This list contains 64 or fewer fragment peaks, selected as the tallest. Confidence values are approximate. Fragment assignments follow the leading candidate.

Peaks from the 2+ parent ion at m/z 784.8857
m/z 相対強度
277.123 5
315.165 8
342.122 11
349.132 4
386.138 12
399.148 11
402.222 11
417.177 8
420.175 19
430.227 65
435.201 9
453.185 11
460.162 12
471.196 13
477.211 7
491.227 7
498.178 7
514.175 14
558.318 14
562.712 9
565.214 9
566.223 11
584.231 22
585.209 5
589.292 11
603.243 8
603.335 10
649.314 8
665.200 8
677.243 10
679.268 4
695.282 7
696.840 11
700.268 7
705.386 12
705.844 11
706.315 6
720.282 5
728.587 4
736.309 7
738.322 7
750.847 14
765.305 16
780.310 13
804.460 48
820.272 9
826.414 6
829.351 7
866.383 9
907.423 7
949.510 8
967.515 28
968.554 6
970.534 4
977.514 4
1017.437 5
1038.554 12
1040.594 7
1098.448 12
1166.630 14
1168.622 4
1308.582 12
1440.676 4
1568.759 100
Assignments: 430.227 (y4), 558.318 (y5), 705.386 (y6), 804.460 (y7), 967.515 (y8), 1038.554 (y9), 1166.630 (y10), 705.844 (y12^2), 765.305 (b7), 315.165 (y3-H2O), 949.510 (y8-H2O), 696.840 (y12-H2O^2), 514.175 (b5-NH3), 584.231 (b6-H2O), 585.209 (b6-NH3), 460.162 (int SEDQ)
First choice: ASEDQAYVFKPEGK
P(correct): 99%
PTMs: none
Calculated monoisotopic mass: 1567.7518 Da
Matched intensity: 38%
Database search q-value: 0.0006
Measured neutral mass: 1567.757 Da
Stretches of unproven order: A1-S2, E3-D4, P11-K14

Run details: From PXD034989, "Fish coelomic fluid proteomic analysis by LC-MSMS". Digestion enzyme: trypsin. Measured on timsTOF Pro.